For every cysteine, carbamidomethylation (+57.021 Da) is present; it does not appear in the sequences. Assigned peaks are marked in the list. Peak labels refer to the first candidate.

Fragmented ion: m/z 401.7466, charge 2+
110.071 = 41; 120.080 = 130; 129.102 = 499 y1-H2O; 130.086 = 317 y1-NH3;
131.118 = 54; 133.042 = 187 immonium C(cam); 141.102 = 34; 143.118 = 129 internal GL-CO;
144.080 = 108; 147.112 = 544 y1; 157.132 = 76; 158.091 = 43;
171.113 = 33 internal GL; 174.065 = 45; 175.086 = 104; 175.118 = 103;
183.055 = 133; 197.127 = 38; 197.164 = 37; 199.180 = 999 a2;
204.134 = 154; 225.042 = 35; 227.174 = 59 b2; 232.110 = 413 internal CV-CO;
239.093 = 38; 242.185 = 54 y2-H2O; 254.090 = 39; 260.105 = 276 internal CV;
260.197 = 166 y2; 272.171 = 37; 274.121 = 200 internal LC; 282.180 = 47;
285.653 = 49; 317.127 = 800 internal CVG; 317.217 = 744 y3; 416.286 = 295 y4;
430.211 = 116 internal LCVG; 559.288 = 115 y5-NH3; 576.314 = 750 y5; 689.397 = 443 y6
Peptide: LLCVGLK
Estimated confidence: very strong, 99%
Chemical formula: C36H67N9O9S | Calculated monoisotopic mass: 801.4782 Da | Mass error: +0.5 ppm | Matched intensity: 84% | Species: Mus musculus | Measured neutral mass: 801.479 Da | Order taken from the database: none

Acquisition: Sample: Mus musculus. The proteins were cleaved with trypsin. The measurements used Q Exactive HF as the mass spectrometer and HCD for fragmentation.